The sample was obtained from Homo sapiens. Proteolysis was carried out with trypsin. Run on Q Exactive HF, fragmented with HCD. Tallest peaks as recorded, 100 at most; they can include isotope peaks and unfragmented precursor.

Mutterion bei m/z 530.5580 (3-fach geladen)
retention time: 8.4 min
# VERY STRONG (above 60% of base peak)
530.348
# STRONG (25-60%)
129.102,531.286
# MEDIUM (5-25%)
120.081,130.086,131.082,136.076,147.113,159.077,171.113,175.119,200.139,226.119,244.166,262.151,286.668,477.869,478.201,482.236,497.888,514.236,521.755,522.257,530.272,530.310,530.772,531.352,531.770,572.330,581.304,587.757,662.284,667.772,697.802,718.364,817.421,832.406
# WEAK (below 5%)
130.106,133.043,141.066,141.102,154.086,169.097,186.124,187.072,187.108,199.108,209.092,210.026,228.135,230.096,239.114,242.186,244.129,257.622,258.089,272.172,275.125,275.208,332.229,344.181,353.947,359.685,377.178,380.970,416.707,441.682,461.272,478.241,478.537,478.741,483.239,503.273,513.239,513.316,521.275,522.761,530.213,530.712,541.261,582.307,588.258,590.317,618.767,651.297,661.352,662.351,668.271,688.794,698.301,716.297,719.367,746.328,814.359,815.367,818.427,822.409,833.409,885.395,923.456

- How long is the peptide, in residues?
  14 residues long.

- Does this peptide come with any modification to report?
  Affirmative: carbamidomethylation on C4.

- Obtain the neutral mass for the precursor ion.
  Take the m/z, subtract 1.00728, multiply what remains by 3, and you get 1588.652 Da.

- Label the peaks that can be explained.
  y1 +R 175.119 | y2 +S 262.151 | y3 +D 377.178 | y4 +H 514.236 | y4++ 257.622 | y5 +H 651.297 | y6 +Y 814.359 | y7 +A 885.395 | y10++ +SAM 587.757 | y11++ +C[+57.0215] 667.772 | y12++ +P 716.297 | y12+++ 477.869 | b2 +AS 159.077 | b2-H2O 141.066 | a2 131.082 | a3 228.135 | imm(C(cam)) 133.043 | imm(Y) 136.076 | y12+++ 13C 478.201 | y12+++ 13C2 478.537 | y10++ 13C 588.258 | y11++ 13C 668.271 | y6 13C 815.367

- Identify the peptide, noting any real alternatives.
  ASPC[+57.0215]SAMAYHHDSR (confidence 99%)